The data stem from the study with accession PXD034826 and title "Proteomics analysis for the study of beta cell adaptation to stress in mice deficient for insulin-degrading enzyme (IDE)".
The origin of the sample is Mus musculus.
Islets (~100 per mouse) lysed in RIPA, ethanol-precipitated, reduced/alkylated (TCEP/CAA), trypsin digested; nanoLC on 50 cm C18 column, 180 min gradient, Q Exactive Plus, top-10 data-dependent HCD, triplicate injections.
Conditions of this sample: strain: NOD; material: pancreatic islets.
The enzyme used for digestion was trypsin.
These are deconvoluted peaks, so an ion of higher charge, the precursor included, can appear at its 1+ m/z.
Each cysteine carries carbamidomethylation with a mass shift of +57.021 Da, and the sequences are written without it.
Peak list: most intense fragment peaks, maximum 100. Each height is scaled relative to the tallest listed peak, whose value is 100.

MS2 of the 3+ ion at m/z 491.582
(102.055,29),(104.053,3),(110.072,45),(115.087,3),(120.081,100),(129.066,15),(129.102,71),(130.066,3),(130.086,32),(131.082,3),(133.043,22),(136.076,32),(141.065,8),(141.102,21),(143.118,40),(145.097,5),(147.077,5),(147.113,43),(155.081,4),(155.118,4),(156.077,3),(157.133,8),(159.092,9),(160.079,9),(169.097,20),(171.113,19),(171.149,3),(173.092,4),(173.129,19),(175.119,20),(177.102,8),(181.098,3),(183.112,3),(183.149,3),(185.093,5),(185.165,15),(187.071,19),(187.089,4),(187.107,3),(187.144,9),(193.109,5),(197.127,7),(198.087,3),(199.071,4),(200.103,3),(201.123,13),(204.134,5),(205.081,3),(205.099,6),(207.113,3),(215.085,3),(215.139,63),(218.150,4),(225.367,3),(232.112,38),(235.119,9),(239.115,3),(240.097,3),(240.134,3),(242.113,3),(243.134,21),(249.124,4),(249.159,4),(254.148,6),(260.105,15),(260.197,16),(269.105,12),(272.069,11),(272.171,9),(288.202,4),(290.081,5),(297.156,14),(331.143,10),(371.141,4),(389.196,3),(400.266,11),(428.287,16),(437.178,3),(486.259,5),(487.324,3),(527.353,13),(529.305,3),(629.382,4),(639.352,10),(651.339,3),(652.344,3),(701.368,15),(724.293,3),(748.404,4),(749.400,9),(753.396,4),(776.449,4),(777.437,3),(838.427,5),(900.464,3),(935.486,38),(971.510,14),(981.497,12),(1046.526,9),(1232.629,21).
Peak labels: 102.055 -> immonium E, 110.072 -> immonium H, 120.081 -> immonium F, 129.102 -> y1-H2O, 130.086 -> y1-NH3, 133.043 -> immonium C(cam), 147.113 -> y1, 215.139 -> a2, 243.134 -> b2, 260.197 -> y2, 331.143 -> int. CVA, 486.259 -> y8++, 639.352 -> y5, 753.396 -> y6, 900.464 -> y7, 971.510 -> y8
Candidate sequences:
1. LECVAFNHQNLK (confidence 99%)
Modified residues: only the fixed ones
Chemical formula: C64H101N19O19S
Intensity explained: 40%
Bonds covered: 7 of 11
Source protein: Fibronectin type-III domain-containing protein 3A (Fndc3a, Q8BX90)
Measured neutral mass: 1471.724 Da